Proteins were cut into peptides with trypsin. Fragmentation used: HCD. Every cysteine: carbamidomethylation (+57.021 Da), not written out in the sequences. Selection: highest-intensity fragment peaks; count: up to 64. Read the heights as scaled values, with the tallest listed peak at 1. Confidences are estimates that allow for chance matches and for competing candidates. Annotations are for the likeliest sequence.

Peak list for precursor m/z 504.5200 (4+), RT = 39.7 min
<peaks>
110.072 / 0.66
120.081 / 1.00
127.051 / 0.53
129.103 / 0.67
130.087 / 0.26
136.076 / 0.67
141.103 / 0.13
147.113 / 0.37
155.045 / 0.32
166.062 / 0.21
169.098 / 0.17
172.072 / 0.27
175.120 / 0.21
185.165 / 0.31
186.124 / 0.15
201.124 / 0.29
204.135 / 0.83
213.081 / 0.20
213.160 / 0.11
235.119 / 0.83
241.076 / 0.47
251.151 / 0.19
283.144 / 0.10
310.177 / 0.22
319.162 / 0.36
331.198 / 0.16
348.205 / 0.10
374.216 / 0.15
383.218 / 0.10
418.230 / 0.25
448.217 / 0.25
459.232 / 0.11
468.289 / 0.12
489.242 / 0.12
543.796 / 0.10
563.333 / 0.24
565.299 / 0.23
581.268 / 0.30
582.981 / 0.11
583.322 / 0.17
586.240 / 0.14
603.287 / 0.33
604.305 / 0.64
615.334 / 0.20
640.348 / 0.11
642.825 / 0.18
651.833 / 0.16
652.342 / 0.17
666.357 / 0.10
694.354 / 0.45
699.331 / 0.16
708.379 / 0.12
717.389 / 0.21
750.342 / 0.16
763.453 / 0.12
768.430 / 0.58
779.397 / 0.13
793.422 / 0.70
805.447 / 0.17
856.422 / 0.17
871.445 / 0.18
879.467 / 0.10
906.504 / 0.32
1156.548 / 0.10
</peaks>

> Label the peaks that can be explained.
147.113: y(1)
204.135: y(2)
319.162: y(3)
418.230: y(4)
565.299: y(5)
856.422: y(8)
1156.548: y(10)
642.825: y(11)^2
805.447: y(14)^2
582.981: y(15)^3
615.334: y(16)^3
172.072: b(2)
129.103: y(1)-H2O
130.087: y(1)-NH3
186.124: y(2)-H2O
694.354: y(6)-H2O
155.045: b(2)-NH3
348.205: internal PHL
110.072: Imm-H
120.081: Imm-F
136.076: Imm-Y

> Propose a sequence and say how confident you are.
GNPHLLVKYHSGFFVDGK
Confidence: near certain